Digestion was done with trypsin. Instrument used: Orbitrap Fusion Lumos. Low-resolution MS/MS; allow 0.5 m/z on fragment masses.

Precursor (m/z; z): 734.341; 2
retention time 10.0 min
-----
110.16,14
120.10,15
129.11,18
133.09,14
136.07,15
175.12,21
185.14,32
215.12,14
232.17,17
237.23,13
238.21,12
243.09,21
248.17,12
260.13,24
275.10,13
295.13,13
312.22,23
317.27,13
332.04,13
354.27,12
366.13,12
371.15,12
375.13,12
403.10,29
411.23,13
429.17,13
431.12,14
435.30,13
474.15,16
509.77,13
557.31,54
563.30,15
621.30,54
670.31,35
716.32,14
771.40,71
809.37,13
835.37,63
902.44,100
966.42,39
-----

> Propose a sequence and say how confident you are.
AGGGC(cam)VMTIGEM(ox)LR (confidence 99%)

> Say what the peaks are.
129.11  b2
175.12  y1
215.12  a4
243.09  b4
375.13  a5
403.10  b5
435.30  y3
474.15  a6
621.30  y5
670.31  y12²⁺
716.32  b8-H2O or y6-H2O
835.37  y7
966.42  y8

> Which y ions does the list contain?
y1, y3, y5, y7, y8 and y12.

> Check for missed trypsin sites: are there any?
None were missed.